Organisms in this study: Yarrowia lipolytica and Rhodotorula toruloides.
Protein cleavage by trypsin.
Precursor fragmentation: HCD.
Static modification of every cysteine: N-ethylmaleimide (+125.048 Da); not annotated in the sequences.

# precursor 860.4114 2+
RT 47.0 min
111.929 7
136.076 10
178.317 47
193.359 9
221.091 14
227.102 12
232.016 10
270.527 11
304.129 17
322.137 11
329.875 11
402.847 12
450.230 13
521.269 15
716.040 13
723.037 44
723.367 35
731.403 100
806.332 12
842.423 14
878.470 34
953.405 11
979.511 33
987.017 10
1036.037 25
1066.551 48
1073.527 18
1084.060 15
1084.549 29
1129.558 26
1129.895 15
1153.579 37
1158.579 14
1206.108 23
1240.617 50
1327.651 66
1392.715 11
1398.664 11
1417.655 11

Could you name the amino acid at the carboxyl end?
R, that is, arginine.

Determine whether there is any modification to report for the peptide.
No, none.

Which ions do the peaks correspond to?
y4	450.230
y5 +A	521.269
y7 +PI	731.403
y8 +F	878.470
y9 +T	979.511
y10 +S	1066.551
y11 +S	1153.579
y12 +S	1240.617
y13 +S	1327.651
y14 +A	1398.664
b2 +YG	221.091
b3 +T	322.137
b3-18	304.129
imm. Y	136.076

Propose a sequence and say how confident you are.
1) YGTASSSSTFPIASTSR: 99%

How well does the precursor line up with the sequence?
Compared with the calculated m/z (860.4128), the error amounts to -1.7 ppm.

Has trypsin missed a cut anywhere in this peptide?
The peptide contains none.